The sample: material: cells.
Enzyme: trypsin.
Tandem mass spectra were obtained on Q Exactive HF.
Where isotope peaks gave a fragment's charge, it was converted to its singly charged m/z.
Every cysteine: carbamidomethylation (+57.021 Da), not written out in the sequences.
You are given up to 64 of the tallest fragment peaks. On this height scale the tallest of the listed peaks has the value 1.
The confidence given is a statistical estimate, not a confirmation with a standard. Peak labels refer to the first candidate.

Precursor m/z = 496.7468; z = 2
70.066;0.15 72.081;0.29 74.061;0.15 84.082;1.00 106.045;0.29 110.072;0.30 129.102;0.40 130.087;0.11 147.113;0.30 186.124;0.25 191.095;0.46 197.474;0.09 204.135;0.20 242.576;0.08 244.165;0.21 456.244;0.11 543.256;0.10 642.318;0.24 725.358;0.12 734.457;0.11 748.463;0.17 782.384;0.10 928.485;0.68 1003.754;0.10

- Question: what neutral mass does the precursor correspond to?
  991.479 Da = 2 × (m/z − 1.00728).

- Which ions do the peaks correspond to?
  - y1 +K, 147.113
- y2 +G, 204.135
- b5, 543.256
- b6 +V, 642.318
- y1-H2O, 129.102
- y1-NH3, 130.087
- y2-H2O, 186.124
- b7-CH4SO, 725.358
- b8-CH4SO, 782.384
- immonium V, 72.081
- immonium K-NH3, 84.082

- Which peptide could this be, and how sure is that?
  GRAEEVM(ox)GK
Assignment confidence: 0.99

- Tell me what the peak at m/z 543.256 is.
  That's b5 at m/z 543.256, in other words the first 5 residues (GRAEE), charge 1+.

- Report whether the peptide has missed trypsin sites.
  1 missed, following R2.

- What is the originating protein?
  Ribosomal RNA small subunit methyltransferase G (rsmG, A0ABY3Z230), residues 125 to 133.

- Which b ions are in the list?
  b5 and b6.